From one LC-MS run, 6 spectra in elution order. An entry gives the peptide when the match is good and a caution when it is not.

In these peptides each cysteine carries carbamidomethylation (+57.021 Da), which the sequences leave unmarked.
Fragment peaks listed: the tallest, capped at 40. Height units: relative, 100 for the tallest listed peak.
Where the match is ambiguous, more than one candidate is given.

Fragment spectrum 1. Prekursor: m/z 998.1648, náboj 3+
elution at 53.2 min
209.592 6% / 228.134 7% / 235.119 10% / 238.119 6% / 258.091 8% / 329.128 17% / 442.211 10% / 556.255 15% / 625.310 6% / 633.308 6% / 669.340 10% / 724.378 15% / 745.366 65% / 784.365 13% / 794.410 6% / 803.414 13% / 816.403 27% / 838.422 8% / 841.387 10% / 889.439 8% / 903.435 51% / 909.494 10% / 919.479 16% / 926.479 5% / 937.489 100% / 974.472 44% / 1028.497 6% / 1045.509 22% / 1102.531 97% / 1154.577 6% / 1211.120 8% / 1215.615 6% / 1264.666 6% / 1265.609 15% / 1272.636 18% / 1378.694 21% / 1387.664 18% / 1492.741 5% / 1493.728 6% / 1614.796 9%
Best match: HPNYLVGGVPCAINLDGIGAASAPVNMER (prob. 99%)
Precursor mass error: +1.0 ppm; Peptide ends: one end was not made by the enzyme; Residues whose order the peaks leave open: H1-P2, N3-L5, P10-A12, P24-R29
Explained peaks:
209.592 6% y3-NH3^2 / 228.134 7% IN internal / 235.119 10% b2 / 238.119 6% ? / 258.091 8% PC internal / 329.128 17% PCA internal / 442.211 10% PCAI internal / 556.255 15% PCAIN internal / 625.310 6% b5 / 633.308 6% b12^2 / 669.340 10% PCAINL internal / 724.378 15% b6 / 745.366 65% y6 / 784.365 13% ? / 794.410 6% b15-H2O^2 / 803.414 13% b15^2 / 816.403 27% y7 / 838.422 8% b8 / 841.387 10% ? / 889.439 8% b17^2 / 903.435 51% y8 / 909.494 10% a9 / 919.479 16% b9-H2O / 926.479 5% ? / 937.489 100% b9 / 974.472 44% y9 / 1028.497 6% y20^2 / 1045.509 22% y10 / 1102.531 97% y11 / 1154.577 6% ? / 1211.120 8% ? / 1215.615 6% y12 / 1264.666 6% ? / 1265.609 15% b12 / 1272.636 18% y13 / 1378.694 21% b13 / 1387.664 18% y14 / 1492.741 5% b14 / 1493.728 6% ? / 1614.796 9% y16

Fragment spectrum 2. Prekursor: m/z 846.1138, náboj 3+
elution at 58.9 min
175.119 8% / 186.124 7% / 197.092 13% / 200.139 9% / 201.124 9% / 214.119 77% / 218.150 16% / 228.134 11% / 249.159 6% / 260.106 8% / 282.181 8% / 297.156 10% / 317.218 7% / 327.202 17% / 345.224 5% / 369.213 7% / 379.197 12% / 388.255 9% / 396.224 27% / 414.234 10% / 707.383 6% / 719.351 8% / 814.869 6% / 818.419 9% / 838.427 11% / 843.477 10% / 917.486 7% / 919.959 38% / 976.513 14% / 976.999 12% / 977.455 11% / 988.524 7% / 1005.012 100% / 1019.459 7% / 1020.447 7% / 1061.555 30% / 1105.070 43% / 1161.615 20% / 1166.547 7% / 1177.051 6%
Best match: VNLSIGIYFDDEGRLPVMQAVAK selected as M+1 (prob. 99%)
Residues whose order the peaks leave open: V1-N2, G6-I7, F9-D10, D11-L15, P16-Q19, A22-K23
Explained peaks:
175.119 8% ? / 186.124 7% a2 / 197.092 13% b2-NH3 / 200.139 9% y2-H2O / 201.124 9% y2-NH3 / 214.119 77% b2 / 218.150 16% y2 / 228.134 11% NL internal / 249.159 6% ? / 260.106 8% MQ internal / 282.181 8% ? / 297.156 10% ? / 317.218 7% y3 / 327.202 17% b3 / 345.224 5% ? / 369.213 7% ? / 379.197 12% ? / 388.255 9% y4 / 396.224 27% b4-H2O / 414.234 10% b4 / 707.383 6% y13^2 / 719.351 8% ? / 814.869 6% ? / 818.419 9% ? / 838.427 11% y15^2 / 843.477 10% y8 / 917.486 7% ? / 919.959 38% y16^2 / 976.513 14% ? / 976.999 12% ? / 977.455 11% ? / 988.524 7% ? / 1005.012 100% y18^2 / 1019.459 7% ? / 1020.447 7% ? / 1061.555 30% y19^2 / 1105.070 43% y20^2 / 1161.615 20% y21^2 / 1166.547 7% ? / 1177.051 6% ?

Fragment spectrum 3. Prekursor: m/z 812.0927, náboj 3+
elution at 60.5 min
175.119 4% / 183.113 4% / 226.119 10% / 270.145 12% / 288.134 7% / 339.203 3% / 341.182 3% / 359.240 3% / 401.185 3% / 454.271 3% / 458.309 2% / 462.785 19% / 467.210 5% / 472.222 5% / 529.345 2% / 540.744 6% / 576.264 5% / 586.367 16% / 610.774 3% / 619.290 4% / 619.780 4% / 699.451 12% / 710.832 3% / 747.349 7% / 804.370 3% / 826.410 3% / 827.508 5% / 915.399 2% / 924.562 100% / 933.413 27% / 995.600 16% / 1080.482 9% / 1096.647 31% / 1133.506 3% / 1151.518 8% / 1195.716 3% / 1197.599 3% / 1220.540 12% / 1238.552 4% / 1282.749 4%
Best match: TPMAAFQGEFASVTAPQLGAVAIR selected as M+1 (prob. 95%)
Residues whose order the peaks leave open: T1-A4, A22-I23
Explained peaks:
175.119 4% y1 / 183.113 4% ? / 226.119 10% PQ internal / 270.145 12% TAP internal / 288.134 7% ? / 339.203 3% PQL internal / 341.182 3% ? / 359.240 3% y3 / 401.185 3% b4 / 454.271 3% y9-NH3^2 / 458.309 2% y4 / 462.785 19% y9^2 / 467.210 5% ? / 472.222 5% b5 / 529.345 2% y5 / 540.744 6% ? / 576.264 5% ? / 586.367 16% y6 / 610.774 3% ? / 619.290 4% b6 / 619.780 4% ? / 699.451 12% y7 / 710.832 3% ? / 747.349 7% b7 / 804.370 3% b8 / 826.410 3% ? / 827.508 5% y8 / 915.399 2% b9-H2O / 924.562 100% y9 / 933.413 27% b9 / 995.600 16% y10 / 1080.482 9% b10 / 1096.647 31% y11 / 1133.506 3% b11-H2O / 1151.518 8% b11 / 1195.716 3% y12 / 1197.599 3% ? / 1220.540 12% b12-H2O / 1238.552 4% b12 / 1282.749 4% y13

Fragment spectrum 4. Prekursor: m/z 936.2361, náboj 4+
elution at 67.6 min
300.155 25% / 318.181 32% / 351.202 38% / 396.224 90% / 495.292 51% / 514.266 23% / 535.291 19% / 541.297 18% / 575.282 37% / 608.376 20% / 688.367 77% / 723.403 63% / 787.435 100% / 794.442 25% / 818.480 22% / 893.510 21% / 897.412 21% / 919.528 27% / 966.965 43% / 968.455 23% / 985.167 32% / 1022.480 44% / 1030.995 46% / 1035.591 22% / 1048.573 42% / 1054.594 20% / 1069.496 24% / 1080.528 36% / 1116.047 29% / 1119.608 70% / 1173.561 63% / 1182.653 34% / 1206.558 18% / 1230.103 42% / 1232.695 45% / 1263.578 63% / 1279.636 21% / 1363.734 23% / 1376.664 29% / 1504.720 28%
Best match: VFAAGEIVPGLQVLDAVQNNTVQIGHTAGYYYFGK selected as M+2 (prob. 70%) or VFAAGEIVPGLQVLDAVQNNTVQLGHTAGYYYFGK selected as M+2 (prob. 30%)
These differ only by I and L, which have the same mass.
Explained peaks (first sequence):
300.155 25% GEI internal / 318.181 32% b3 / 351.202 38% y3 / 396.224 90% PGLQ internal / 495.292 51% PGLQV internal / 514.266 23% y4 / 535.291 19% ? / 541.297 18% ? / 575.282 37% b6 / 608.376 20% PGLQVL internal / 688.367 77% b7 / 723.403 63% ? / 787.435 100% b8 / 794.442 25% ? / 818.480 22% ? / 893.510 21% ? / 897.412 21% y7 / 919.528 27% ? / 966.965 43% y17^2 / 968.455 23% y8 / 985.167 32% y27^3 / 1022.480 44% y18-NH3^2 / 1030.995 46% y18^2 / 1035.591 22% ? / 1048.573 42% ? / 1054.594 20% b11 / 1069.496 24% y9 / 1080.528 36% y19^2 / 1116.047 29% y20^2 / 1119.608 70% ? / 1173.561 63% y21^2 / 1182.653 34% b12 / 1206.558 18% y10 / 1230.103 42% y22^2 / 1232.695 45% ? / 1263.578 63% y11 / 1279.636 21% y23^2 / 1363.734 23% ? / 1376.664 29% y12 / 1504.720 28% y13

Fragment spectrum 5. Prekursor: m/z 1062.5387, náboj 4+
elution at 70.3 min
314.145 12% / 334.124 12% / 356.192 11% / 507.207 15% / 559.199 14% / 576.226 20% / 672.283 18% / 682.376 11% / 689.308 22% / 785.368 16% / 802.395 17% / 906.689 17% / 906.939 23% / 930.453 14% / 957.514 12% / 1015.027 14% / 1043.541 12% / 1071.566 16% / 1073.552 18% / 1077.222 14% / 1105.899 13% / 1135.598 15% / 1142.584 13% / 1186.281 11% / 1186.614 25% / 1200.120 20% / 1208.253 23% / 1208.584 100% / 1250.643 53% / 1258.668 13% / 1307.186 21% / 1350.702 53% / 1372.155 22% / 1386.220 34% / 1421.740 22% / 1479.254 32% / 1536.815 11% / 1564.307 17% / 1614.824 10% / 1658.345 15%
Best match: MMANQLLQSTGLDAASLTEQLDAIKDDIGKYEVYGTTLK selected as M+2 (prob. 99%)
Residues whose order the peaks leave open: M1-A3, N4-Q5, G11-L12, A23-I28, G29-K30, Y31-V33, Y34-K39
Explained peaks:
314.145 12% ANQ internal / 334.124 12% b3 / 356.192 11% NQL internal / 507.207 15% ? / 559.199 14% b5-NH3 / 576.226 20% b5 / 672.283 18% b6-NH3 / 682.376 11% y6 / 689.308 22% b6 / 785.368 16% b7-NH3 / 802.395 17% b7 / 906.689 17% ? / 906.939 23% ? / 930.453 14% b8 / 957.514 12% y17^2 / 1015.027 14% y18^2 / 1043.541 12% ? / 1071.566 16% y19^2 / 1073.552 18% y9 / 1077.222 14% ? / 1105.899 13% y31^3 / 1135.598 15% y20^2 / 1142.584 13% ? / 1186.281 11% y33^3 / 1186.614 25% y33^3 isotope / 1200.120 20% y21^2 / 1208.253 23% ? / 1208.584 100% ? / 1250.643 53% y22^2 / 1258.668 13% y11 / 1307.186 21% y23^2 / 1350.702 53% y24^2 / 1372.155 22% ? / 1386.220 34% y25^2 / 1421.740 22% y26^2 / 1479.254 32% y27^2 / 1536.815 11% ? / 1564.307 17% y29^2 / 1614.824 10% y30^2 / 1658.345 15% y31^2

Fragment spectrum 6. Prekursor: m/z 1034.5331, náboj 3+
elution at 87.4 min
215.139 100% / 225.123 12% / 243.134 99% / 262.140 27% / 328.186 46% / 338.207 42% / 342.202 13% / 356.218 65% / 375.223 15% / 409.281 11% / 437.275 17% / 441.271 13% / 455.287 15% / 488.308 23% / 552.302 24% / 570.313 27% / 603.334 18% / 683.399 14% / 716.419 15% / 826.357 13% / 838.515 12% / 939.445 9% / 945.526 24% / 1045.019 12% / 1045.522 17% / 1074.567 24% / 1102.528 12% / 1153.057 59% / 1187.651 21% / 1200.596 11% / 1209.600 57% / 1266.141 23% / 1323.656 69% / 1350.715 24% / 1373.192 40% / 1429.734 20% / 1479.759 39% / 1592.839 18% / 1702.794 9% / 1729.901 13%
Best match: EILVDILTDTEEHIEYLETQLDLIDK selected as M+1 (prob. 99%)
Residues whose order the peaks leave open: E1-I2, T10-E12, T19-Q20, D25-K26
Explained peaks:
215.139 100% a2 / 225.123 12% b2-H2O / 243.134 99% b2 / 262.140 27% y2 / 328.186 46% LVD internal / 338.207 42% b3-H2O / 342.202 13% DIL internal / 356.218 65% b3 / 375.223 15% y3 / 409.281 11% ? / 437.275 17% b4-H2O / 441.271 13% ILVD internal / 455.287 15% b4 / 488.308 23% y4 / 552.302 24% b5-H2O / 570.313 27% b5 / 603.334 18% y5 / 683.399 14% b6 / 716.419 15% y6 / 826.357 13% ? / 838.515 12% ? / 939.445 9% ? / 945.526 24% y8 / 1045.019 12% y17^2 / 1045.522 17% y17^2 isotope / 1074.567 24% y9 / 1102.528 12% y18^2 / 1153.057 59% y19^2 / 1187.651 21% y10 / 1200.596 11% y20-H2O^2 / 1209.600 57% y20^2 / 1266.141 23% y21^2 / 1323.656 69% y22^2 / 1350.715 24% y11 / 1373.192 40% y23^2 / 1429.734 20% y24^2 / 1479.759 39% y12 / 1592.839 18% y13 / 1702.794 9% ? / 1729.901 13% y14

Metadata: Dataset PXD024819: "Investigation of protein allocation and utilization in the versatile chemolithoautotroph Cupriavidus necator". The sample under study is from Cupriavidus necator H16. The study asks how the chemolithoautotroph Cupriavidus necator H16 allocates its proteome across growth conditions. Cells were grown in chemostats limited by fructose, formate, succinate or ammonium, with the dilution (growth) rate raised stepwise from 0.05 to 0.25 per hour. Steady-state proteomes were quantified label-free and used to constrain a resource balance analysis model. Sample conditions: strain: H16 (DSM 428); genome: GCA_000009285.2; material: whole cells; setting: chemostat steady state; medium: minimal medium, ammonium limitation (fructose carbon source); dilution rate: 0.20 per hour. Digestion of the proteins employed trypsin. Fragmentation was carried out by HCD, with Q Exactive HF as the instrument.